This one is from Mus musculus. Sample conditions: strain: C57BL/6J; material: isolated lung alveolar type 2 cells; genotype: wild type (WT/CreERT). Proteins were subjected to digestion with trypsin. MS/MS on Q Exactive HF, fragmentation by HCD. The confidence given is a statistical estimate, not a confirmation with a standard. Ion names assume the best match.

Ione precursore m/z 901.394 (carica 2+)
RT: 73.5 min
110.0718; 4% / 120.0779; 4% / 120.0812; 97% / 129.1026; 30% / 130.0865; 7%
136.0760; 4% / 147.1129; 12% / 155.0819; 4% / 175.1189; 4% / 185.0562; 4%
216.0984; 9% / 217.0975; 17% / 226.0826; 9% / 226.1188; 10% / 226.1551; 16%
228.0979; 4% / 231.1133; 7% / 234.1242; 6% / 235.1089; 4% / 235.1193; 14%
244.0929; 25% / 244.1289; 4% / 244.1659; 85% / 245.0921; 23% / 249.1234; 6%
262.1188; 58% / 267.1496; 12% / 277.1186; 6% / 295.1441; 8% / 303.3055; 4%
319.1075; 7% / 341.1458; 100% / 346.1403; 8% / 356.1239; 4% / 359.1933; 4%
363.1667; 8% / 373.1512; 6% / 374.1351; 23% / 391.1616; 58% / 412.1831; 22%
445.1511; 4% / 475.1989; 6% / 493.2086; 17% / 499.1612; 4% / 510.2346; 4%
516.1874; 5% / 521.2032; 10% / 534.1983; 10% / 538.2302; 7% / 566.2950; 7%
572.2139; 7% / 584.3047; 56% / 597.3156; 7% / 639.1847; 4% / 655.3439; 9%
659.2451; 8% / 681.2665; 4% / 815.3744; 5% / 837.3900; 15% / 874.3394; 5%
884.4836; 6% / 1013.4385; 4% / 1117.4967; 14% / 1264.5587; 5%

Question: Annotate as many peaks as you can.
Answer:
120.0812 imm. F
129.1026 y1-H2O
130.0865 y1-NH3
147.1129 y1
155.0819 int(PG)
216.0984 int(SQ)
217.0975 int(FS-H2O)
226.0826 int(NE-H2O)
226.1188 int(APG)
226.1551 y2-H2O
234.1242 a2
235.1089 int(FS)
244.0929 int(NE)
244.1659 y2
245.0921 b2-NH3
249.1234 int(EF-CO)
262.1188 b2
267.1496 int(FF-CO)
277.1186 int(EF)
295.1441 int(FF)
319.1075 int(SC(cam)A)
341.1458 int(PGAD)
359.1933 y3
363.1667 a3
373.1512 b3-H2O
374.1351 b3-NH3
391.1616 b3
510.2346 a4
521.2032 b4-NH3
538.2302 b4
566.2950 y6-H2O
584.3047 y6
655.3439 y7
815.3744 y8
1013.4385 y10-NH3
1117.4967 y11
1264.5587 y12

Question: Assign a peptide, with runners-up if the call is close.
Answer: FNEFFSQSC(cam)APGADPK
Reliability: 90%

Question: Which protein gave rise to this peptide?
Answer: Lactotransferrin (Ltf, P08071), residues 501 to 516.

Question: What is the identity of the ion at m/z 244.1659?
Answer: For m/z 244.1659, the assignment is y2: the last 2 residues (PK), charge 1+.

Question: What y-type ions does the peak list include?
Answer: y1, y2, y3, y6, y7, y8, y11 and y12.